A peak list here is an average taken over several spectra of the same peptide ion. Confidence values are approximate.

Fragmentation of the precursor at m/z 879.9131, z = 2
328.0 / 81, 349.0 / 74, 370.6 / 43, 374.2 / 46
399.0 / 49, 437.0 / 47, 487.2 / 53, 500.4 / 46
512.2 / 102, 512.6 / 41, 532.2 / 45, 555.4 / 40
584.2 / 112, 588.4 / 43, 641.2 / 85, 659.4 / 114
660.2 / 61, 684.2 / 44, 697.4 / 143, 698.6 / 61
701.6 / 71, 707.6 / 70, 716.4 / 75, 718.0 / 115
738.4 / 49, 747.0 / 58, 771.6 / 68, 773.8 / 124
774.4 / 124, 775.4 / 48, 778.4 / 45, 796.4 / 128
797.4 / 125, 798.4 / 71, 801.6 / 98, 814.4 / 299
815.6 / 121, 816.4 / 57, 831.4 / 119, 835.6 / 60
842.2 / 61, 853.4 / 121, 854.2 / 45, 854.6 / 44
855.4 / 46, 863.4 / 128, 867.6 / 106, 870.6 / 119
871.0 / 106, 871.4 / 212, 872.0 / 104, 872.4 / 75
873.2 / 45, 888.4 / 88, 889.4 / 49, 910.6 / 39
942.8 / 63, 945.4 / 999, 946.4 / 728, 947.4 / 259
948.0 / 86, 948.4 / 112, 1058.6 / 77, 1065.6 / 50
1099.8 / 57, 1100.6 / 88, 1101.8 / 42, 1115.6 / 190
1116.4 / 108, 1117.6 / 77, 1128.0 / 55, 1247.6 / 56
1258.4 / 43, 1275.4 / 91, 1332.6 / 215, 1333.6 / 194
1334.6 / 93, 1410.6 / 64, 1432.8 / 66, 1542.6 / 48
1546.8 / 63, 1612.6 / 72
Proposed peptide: VLDVGC(+57.02)GIGGGDFYMAK (0.99)
Chemical formula: C77H119N19O24S2; Residues the ladder does not order: V1-L2, G5-C6, M15-A16
Fragment matches: y4 (512.2) | y5 (659.4) | y14²⁺ (716.4) | y15²⁺ (773.8) | y6 (774.4) | y6 13C (775.4) | b8-H2O (796.4) | b8 (814.4) | b8 13C (815.6) | y7 (831.4) | b9-H2O (853.4) | prec-H2O²⁺ (871.0) | y8 (888.4) | y8 13C (889.4) | b10-H2O (910.6) | y9 (945.4) | y9 13C (946.4) | y10 (1058.6) | b12 (1100.6) | y11 (1115.6) | y11 13C (1116.4) | b13 (1247.6) | y13 (1332.6) | y13 13C (1333.6) | b14 (1410.6) | y15 (1546.8) | b16 (1612.6)

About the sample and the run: organism=Danio rerio. Ion dissociation was performed by CID. Low-resolution MS/MS; allow 0.5 m/z on fragment masses.